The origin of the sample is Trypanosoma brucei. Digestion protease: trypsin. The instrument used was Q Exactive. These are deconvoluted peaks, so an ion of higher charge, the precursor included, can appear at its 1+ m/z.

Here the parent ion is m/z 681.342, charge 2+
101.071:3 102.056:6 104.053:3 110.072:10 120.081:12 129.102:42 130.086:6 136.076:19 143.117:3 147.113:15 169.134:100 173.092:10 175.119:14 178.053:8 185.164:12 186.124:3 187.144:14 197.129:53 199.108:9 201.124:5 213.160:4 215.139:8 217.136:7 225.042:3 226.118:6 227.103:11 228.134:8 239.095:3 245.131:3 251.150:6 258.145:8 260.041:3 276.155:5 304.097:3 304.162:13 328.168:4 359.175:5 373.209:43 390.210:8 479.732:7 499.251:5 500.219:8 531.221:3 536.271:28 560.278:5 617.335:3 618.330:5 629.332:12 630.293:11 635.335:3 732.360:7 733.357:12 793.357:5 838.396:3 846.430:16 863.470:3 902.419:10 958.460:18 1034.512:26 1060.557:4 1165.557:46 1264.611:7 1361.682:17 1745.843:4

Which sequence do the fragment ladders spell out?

From precursor m/z 681.342 and charge 2+, the neutral mass comes to 1360.669 Da.

Here is the y series, read from the C-terminus and starting from water plus a proton (19.018):
y1 147.113: +128.095 = K
y2 276.155: +129.042 = E
y3 373.209: +97.054 = P
y4 536.271: +163.062 = Y
y5 635.335: +99.064 = V
y? 1034.512: +399.177 = an unassigned stretch
y? 1165.557: +131.045 = M
y? 1264.611: +99.054 = V
The last y ion falls 97.07 short of MH+, which corresponds to P

b ladder from the N-terminus, baseline proton = 1.007:
b2 197.129: +196.122 = a gap consistent with P + V
b3 328.168: +131.039 = M
b5 500.219: +172.051 = a gap consistent with D + G

b 500.219 plus y 635.335 differs from the neutral mass plus two protons by 227.13 = a gap consistent with A + R, or L/I + N, or Q + V

The steps fix PVM<gap 172.051><gap 227.13>VYPEK, where a mass stands for residues that they leave open.

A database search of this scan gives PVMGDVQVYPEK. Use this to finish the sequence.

GD accounts for the 172.051 gap (calc. 172.048).
VQ accounts for the 227.13 gap (calc. 227.127).
The whole peptide comes to 1360.670 Da, against 1360.669 measured.

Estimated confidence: 99%
Peak assignments: {"y1": 147.113, "y2": 276.155, "y3": 373.209, "y4": 536.271, "y5": 635.335, "y9": 1034.512, "y10": 1165.557, "y11": 1264.611, "b2": 197.129, "b3": 328.168, "b5": 500.219, "y1-H2O": 129.102, "y1-NH3": 130.086, "y2-H2O": 258.145, "y5-H2O": 617.335, "a2": 169.134, "precursor": 1361.682, "int PE-CO": 199.108, "int PE": 227.103, "int VQ": 228.134, "int MGD": 304.097, "immonium Q": 101.071, "immonium E": 102.056, "immonium M": 104.053, "immonium Y": 136.076}